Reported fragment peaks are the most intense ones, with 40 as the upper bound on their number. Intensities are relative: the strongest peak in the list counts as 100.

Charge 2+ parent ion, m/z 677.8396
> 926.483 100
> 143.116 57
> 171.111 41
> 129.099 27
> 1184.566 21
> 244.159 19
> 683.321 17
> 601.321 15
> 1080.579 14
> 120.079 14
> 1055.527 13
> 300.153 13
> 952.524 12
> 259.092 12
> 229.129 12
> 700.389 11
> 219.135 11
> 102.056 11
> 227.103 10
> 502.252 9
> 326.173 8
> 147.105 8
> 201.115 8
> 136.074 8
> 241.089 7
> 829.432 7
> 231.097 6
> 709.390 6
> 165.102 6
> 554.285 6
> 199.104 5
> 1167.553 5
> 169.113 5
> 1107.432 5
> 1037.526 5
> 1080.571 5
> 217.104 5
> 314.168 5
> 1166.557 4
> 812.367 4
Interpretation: AVEEPEVVEEPK 99%
Modifications: none
Molecular formula: C59H95N13O23
Share of listed intensity explained: 67%
Order not fixed by the main ion series: A1-V2, E9-K12
Ion assignments:
immonium E 102.06
a2 143.12
b2 171.11
int(EP) 227.10
int(EE-CO) 231.10
int(EE) 259.09
b3 300.15
int(PEV) 326.17
y4 502.25
int(PEVVE) 554.29
y5 601.32
int(PEVVEE) 683.32
y6 700.39
y7 829.43
y8 926.48
y9-H2O 1037.53
y9 1055.53
y10-H2O 1166.56
y10-NH3 1167.55
y10 1184.57

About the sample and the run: The proteins underwent trypsin digestion.